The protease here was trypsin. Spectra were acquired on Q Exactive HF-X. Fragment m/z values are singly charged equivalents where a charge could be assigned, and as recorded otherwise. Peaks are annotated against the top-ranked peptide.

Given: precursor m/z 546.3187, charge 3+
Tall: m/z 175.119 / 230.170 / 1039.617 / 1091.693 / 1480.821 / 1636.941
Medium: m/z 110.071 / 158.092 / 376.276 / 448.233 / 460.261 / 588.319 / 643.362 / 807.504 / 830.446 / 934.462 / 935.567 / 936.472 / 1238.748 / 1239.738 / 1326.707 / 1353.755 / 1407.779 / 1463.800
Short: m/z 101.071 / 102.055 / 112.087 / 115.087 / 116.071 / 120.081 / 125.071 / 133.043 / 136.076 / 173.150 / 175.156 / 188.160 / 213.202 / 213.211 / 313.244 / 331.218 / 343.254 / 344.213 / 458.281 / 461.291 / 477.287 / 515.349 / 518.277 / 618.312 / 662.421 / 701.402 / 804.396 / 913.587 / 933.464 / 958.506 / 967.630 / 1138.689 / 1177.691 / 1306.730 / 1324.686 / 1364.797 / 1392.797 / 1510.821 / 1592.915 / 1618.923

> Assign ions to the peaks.
175.119 → y(1)
807.504 → y(4)
1177.691 → y(7)
1306.730 → y(8)
331.218 → b(1)
460.261 → b(2)
588.319 → b(3)
701.402 → b(4)
830.446 → b(5)
958.506 → b(6)
158.092 → y(1)-NH3
515.349 → y(2)-NH3
662.421 → y(3)-NH3
1636.941 → precursor
101.071 → imm(Q)
102.055 → imm(E)
112.087 → imm(R-NH3)
120.081 → imm(F)
230.170 → cleaved tag

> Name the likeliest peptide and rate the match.
[TMT6plex]-TEQLEQFK[TMT6plex]R [almost certain, 99%]

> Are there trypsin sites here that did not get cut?
The missed-cleavage count is 1, with no cut after K8.